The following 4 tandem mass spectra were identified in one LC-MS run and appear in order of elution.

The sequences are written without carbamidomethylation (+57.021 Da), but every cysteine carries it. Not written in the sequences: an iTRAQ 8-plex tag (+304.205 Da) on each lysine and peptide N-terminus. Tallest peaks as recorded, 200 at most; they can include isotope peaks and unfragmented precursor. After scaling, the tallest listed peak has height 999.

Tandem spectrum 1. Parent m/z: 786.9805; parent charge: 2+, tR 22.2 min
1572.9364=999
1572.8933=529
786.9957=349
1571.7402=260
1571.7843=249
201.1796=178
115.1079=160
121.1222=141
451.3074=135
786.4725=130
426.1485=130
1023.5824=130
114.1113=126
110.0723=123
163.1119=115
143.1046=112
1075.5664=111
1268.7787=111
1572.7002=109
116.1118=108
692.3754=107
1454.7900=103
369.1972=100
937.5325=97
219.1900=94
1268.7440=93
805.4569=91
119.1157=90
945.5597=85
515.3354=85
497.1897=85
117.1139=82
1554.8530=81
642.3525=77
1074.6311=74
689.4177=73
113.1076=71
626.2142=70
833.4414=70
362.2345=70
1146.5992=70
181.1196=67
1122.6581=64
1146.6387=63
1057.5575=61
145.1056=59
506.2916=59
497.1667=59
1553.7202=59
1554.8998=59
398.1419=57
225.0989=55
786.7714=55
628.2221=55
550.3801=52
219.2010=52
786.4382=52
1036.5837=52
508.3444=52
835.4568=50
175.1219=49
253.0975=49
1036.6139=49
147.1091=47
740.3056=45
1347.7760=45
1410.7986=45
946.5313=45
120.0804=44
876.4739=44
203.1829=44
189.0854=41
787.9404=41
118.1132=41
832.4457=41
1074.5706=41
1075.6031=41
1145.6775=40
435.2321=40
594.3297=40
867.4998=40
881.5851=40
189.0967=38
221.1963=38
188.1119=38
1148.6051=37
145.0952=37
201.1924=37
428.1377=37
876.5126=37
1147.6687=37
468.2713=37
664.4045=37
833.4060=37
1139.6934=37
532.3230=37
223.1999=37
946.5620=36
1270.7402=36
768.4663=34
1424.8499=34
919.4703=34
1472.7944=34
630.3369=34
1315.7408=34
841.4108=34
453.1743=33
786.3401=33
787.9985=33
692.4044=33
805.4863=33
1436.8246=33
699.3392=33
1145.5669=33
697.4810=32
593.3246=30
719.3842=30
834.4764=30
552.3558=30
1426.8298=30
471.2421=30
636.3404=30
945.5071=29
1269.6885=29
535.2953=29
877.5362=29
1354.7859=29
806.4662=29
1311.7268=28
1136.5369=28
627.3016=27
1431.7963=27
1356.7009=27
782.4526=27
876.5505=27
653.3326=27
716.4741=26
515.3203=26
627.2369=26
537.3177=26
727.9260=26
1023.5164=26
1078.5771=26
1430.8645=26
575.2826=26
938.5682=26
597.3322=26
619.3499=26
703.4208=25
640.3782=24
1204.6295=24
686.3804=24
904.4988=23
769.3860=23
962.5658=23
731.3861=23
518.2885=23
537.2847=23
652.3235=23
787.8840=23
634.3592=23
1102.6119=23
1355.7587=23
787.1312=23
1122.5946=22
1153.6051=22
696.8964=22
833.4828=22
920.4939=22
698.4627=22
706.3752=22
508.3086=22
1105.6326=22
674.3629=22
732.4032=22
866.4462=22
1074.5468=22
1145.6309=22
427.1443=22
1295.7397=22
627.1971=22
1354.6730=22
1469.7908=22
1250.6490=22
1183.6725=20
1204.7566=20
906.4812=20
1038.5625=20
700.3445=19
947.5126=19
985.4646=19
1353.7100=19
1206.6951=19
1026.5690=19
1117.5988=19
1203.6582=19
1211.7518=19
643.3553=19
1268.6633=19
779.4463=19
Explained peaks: {"550.3801": "y2 +VK", "881.5851": "y5 +IAF", "1211.7518": "y9", "362.2345": "b1 +G", "506.2916": "b3 +GS", "593.3246": "b4 +S", "692.3754": "b5 +V", "805.4863": "b6 +I", "876.5126": "b7 +A", "1023.5824": "b8 +F", "1122.6581": "b9 +V", "113.1076": "reporter ion", "114.1113": "reporter ion", "115.1079": "reporter ion", "116.1118": "reporter ion", "117.1139": "reporter ion", "118.1132": "reporter ion", "119.1157": "reporter ion", "121.1222": "reporter ion"}
Possible sequences:
- GGSSVIAFVK 90%
PTMs: only the fixed ones
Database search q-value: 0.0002

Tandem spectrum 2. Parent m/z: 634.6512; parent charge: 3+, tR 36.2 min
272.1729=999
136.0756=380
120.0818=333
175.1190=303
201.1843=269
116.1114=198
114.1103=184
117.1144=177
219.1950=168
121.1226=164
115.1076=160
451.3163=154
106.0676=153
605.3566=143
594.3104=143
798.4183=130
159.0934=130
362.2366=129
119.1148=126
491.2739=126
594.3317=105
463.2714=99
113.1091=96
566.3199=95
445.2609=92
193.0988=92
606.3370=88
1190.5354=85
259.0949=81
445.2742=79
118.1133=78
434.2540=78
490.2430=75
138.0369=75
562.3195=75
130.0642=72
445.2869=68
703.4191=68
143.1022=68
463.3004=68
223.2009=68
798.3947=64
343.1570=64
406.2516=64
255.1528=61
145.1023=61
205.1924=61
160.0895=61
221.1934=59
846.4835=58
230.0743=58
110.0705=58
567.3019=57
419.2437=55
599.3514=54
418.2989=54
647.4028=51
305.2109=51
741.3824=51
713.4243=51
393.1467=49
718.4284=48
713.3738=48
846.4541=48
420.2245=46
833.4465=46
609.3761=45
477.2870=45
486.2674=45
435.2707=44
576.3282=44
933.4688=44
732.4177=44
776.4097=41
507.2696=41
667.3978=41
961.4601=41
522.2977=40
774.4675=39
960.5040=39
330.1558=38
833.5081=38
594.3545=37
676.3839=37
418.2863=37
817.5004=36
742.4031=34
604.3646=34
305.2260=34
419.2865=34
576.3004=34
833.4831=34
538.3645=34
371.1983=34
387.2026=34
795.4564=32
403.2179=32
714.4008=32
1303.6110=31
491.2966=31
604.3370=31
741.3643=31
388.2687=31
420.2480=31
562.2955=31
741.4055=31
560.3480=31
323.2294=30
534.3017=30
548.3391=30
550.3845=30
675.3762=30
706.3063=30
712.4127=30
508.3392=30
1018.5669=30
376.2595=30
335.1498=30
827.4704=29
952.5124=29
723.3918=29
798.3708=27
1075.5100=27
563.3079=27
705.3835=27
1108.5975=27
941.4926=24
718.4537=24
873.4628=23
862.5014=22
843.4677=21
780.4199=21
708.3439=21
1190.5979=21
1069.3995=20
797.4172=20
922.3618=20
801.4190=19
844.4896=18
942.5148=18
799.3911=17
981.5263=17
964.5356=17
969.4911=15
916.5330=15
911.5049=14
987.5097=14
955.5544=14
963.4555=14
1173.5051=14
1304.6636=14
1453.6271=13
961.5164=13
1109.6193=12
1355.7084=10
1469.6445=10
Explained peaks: {"175.1190": "y1 +R", "272.1729": "y2 +P", "387.2026": "y3 +D", "486.2674": "y4 +V", "599.3514": "y5 +I", "827.4704": "y7 +DL", "941.4926": "y8 +N", "362.2366": "b1 +G", "594.3317": "b3 +TM", "741.3824": "b4 +F", "798.4183": "b5 +G", "961.4601": "b6 +Y", "1075.5100": "b7 +N", "1190.5354": "b8 +D", "1303.6110": "b9 +L", "445.2742": "b2-H2O", "576.3004": "b3-H2O", "723.3918": "b4-H2O", "1173.5051": "b8-NH3", "566.3199": "a3", "136.0756": "imm Y", "305.2109": "cleaved tag", "113.1091": "reporter ion", "114.1103": "reporter ion", "115.1076": "reporter ion", "116.1114": "reporter ion", "117.1144": "reporter ion", "118.1133": "reporter ion", "119.1148": "reporter ion", "121.1226": "reporter ion"}
Possible sequences:
- GTMFGYNDLIVDPR 99%
PTMs: only the fixed ones
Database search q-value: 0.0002

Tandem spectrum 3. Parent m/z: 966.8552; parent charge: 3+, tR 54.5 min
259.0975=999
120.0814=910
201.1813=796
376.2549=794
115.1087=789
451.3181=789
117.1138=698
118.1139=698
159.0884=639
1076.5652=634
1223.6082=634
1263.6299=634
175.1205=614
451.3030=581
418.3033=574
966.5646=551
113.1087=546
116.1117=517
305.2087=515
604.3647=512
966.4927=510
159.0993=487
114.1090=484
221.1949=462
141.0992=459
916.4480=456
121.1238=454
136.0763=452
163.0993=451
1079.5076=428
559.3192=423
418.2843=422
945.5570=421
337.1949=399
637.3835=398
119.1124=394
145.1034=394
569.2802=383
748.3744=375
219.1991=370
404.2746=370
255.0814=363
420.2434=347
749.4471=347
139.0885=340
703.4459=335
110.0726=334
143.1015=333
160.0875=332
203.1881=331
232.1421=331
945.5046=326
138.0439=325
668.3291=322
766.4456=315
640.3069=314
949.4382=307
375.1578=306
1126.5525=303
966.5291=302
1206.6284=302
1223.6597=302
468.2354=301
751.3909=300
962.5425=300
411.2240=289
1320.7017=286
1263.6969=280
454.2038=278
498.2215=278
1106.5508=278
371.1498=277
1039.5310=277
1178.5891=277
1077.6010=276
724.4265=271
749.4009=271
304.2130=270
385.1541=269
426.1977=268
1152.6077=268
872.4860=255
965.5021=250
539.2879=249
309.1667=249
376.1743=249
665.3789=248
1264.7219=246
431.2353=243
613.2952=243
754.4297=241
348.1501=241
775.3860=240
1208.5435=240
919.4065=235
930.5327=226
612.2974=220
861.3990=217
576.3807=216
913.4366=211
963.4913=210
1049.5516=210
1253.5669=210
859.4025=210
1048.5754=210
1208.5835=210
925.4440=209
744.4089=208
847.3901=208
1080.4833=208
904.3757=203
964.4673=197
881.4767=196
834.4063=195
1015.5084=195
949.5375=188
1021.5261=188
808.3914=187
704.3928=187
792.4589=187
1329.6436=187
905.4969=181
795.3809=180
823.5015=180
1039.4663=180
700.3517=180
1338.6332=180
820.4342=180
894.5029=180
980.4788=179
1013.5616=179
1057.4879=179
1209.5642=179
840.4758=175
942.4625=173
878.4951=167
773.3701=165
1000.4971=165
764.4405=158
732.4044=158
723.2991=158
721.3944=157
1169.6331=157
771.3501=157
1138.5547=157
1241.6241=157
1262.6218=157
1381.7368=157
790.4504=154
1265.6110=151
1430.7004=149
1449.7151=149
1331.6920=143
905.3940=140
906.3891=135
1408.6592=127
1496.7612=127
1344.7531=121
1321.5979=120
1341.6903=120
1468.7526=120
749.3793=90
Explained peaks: {"451.3181": "y1 +K", "637.3835": "y2 +W", "724.4265": "y3 +S", "1039.5310": "y6 +DAE", "1126.5525": "y7 +S", "1223.6082": "y8 +P", "418.3033": "b1 +L", "604.3647": "b2 +W", "703.4459": "b3 +V", "1077.6010": "b7", "1206.6284": "b8 +E", "1263.6299": "b9 +G", "1449.7151": "b10 +W", "1021.5261": "y6-H2O", "930.5327": "b6-H2O", "576.3807": "a2", "159.0884": "imm W", "305.2087": "cleaved tag", "113.1087": "reporter ion", "114.1090": "reporter ion", "115.1087": "reporter ion", "116.1117": "reporter ion", "117.1138": "reporter ion", "118.1139": "reporter ion", "119.1124": "reporter ion"}
Possible sequences:
- LWVSASEEGWLLPSDAESWK 99%
PTMs: only the fixed ones
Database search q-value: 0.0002

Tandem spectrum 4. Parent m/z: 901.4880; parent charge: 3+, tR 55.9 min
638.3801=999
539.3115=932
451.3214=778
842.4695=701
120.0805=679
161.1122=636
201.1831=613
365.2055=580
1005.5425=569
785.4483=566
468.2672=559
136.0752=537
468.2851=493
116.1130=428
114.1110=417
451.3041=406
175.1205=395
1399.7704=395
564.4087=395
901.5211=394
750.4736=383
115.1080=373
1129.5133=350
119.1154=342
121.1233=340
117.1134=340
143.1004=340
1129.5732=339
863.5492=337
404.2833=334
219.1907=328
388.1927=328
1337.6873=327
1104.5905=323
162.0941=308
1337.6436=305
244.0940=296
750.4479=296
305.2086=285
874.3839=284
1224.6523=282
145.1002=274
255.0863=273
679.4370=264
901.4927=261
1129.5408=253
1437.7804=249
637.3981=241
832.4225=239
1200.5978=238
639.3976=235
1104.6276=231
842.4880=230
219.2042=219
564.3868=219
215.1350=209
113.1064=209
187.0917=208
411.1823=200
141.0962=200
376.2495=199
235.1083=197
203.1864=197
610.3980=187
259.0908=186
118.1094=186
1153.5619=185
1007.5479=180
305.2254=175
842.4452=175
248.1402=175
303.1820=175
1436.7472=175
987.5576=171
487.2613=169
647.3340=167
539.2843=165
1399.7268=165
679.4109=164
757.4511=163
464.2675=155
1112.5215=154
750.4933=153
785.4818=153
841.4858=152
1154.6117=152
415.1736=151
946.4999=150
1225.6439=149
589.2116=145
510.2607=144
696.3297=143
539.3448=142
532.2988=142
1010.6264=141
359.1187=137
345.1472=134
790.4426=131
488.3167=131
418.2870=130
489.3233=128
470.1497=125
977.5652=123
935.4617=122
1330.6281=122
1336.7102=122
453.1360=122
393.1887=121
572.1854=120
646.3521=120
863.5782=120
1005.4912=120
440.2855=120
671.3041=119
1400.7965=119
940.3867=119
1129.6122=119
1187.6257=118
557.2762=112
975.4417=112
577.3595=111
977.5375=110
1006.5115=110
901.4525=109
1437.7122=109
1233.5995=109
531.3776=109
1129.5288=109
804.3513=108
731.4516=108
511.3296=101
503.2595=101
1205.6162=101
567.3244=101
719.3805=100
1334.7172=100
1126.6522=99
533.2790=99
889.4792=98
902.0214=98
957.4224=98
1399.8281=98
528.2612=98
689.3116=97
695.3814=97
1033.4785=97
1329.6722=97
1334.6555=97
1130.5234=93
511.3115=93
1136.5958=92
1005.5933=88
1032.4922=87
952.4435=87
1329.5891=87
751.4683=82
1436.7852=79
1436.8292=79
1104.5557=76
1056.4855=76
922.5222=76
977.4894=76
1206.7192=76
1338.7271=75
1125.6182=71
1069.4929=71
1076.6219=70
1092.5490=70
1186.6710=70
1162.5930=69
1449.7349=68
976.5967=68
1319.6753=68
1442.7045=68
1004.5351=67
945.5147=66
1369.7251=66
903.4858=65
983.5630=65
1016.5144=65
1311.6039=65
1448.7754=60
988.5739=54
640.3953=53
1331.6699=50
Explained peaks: {"451.3214": "y1 +K", "564.4087": "y2 +L", "679.4370": "y3 +D", "750.4736": "y4 +A", "863.5492": "y5 +L", "1010.6264": "y6 +F", "468.2672": "b1 +Y", "539.3115": "b2 +A", "638.3801": "b3 +V", "785.4483": "b4 +F", "842.4695": "b5 +G", "1005.5425": "b6 +Y", "1104.5905": "b7 +V", "1334.7172": "b9 +TE", "1187.6257": "b8-H2O", "440.2855": "a1", "511.3115": "a2", "610.3980": "a3", "757.4511": "a4", "977.5375": "a6", "359.1187": "int(NED)", "136.0752": "imm Y", "113.1064": "reporter ion", "114.1110": "reporter ion", "115.1080": "reporter ion", "116.1130": "reporter ion", "117.1134": "reporter ion", "118.1094": "reporter ion", "119.1154": "reporter ion"}
Possible sequences:
- YAVFGYVTENEDFLADLK 99%
PTMs: only the fixed ones
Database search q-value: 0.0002

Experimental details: The sample was taken from Arachis hypogaea. Proteomic identification and quantitation of peanut shells under different treatment conditions. Samples were iTRAQ-labelled, pooled into two multiplexed sets, and each set was separated into high-pH reversed-phase fractions analysed by LC-MS/MS. Conditions of this sample: run type: fraction series; material: shell; extract: high-pH reversed-phase peptide fraction; itraq channels: mixed treatment conditions. Digestion enzyme: trypsin. The spectra were recorded on TripleTOF 5600.